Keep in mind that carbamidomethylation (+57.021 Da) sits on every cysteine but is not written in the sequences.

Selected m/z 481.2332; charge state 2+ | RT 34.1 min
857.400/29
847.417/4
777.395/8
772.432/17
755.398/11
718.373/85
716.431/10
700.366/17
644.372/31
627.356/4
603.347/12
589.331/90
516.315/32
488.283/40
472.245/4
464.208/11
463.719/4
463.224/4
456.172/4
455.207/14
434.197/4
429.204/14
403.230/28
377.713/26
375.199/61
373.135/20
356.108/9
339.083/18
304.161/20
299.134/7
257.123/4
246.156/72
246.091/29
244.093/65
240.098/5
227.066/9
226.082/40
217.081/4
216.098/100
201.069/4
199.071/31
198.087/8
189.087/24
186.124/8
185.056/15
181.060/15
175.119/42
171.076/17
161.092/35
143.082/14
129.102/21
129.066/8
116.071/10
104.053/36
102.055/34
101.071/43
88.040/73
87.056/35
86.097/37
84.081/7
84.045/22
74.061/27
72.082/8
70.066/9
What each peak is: 175.119 [y1]; 246.156 [y2]; 375.199 [y3]; 488.283 [y4]; 589.331 [y5]; 718.373 [y6]; 847.417 [y7]; 244.093 [b2]; 373.135 [b3]; 700.366 [y6-H2O]; 226.082 [b2-H2O]; 227.066 [b2-NH3]; 356.108 [b3-NH3]; 456.172 [b4-H2O]; 87.056 [a1]; 216.098 [a2]; 74.061 [Imm-T]; 84.045 [Imm-E-H2O]; 86.097 [Imm-L/I]; 102.055 [Imm-E]
Candidate: NEETLEAR
Conf.: 99%
Not ruled out: n/a
Precursor mass error: +0.6 ppm
Share of listed intensity explained: 53%
Protein match: Uracil phosphoribosyltransferase (upp, Q9HVE6)
Location: 104-111

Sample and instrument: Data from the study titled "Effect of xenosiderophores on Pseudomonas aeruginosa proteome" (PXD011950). Sample origin: Pseudomonas aeruginosa PAO1. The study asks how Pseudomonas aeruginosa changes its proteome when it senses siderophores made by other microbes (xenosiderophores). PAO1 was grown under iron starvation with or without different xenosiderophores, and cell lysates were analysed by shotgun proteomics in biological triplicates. Sample details: strain: PAO1; material: cell lysate; medium: iron-starvation medium. Enzyme: trypsin. MS/MS acquired on Q Exactive.